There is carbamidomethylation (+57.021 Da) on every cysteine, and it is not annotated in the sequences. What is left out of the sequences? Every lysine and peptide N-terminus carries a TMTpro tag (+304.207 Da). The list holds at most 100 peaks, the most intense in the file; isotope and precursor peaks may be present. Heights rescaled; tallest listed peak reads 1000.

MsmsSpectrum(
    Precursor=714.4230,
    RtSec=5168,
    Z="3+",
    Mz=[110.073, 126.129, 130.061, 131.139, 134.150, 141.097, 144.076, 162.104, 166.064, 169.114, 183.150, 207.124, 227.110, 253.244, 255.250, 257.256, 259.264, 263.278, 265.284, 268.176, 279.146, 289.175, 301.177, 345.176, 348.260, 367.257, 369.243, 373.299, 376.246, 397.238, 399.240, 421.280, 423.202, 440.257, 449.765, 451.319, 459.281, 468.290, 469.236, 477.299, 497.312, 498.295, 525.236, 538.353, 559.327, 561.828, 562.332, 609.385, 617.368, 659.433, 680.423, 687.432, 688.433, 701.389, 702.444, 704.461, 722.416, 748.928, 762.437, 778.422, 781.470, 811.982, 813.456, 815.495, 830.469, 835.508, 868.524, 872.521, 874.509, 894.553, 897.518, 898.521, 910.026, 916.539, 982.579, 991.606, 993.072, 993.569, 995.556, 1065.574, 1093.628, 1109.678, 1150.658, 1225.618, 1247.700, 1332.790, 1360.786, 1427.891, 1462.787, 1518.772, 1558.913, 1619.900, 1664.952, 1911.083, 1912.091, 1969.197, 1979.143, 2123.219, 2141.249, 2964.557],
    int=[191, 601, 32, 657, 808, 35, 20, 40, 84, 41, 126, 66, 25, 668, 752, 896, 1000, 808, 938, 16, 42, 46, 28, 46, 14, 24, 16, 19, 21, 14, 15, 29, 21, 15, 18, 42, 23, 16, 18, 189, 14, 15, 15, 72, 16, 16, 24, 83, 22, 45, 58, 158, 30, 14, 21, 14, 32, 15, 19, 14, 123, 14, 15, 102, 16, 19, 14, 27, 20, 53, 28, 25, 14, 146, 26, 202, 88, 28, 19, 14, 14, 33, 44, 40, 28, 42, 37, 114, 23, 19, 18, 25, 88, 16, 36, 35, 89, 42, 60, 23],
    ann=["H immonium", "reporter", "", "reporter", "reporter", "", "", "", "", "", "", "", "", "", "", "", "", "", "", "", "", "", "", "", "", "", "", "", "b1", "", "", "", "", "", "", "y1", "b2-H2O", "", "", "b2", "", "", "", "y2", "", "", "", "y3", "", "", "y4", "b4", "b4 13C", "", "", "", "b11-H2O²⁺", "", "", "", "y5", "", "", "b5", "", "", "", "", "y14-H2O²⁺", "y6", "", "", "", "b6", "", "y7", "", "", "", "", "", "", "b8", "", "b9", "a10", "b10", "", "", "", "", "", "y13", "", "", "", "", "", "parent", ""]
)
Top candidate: ATPLQTPHPLTAASK
Confidence: 0.99
Other possibilities: none found
Monoisotopic mass: 2140.2501 Da; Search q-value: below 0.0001; Measured neutral mass: 2140.247 Da; Order not shown by the fragments: P3-L4, P7-H8

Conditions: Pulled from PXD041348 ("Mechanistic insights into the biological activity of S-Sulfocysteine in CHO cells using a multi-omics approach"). The sample was prepared from Cricetulus griseus. The sample: run type: fraction series; strain: CHO-K1 GS; material: cells; extract: tryptic peptides, high pH reversed-phase fraction; fraction: fraction 4. The protease here was trypsin. The data come from timsTOF Pro.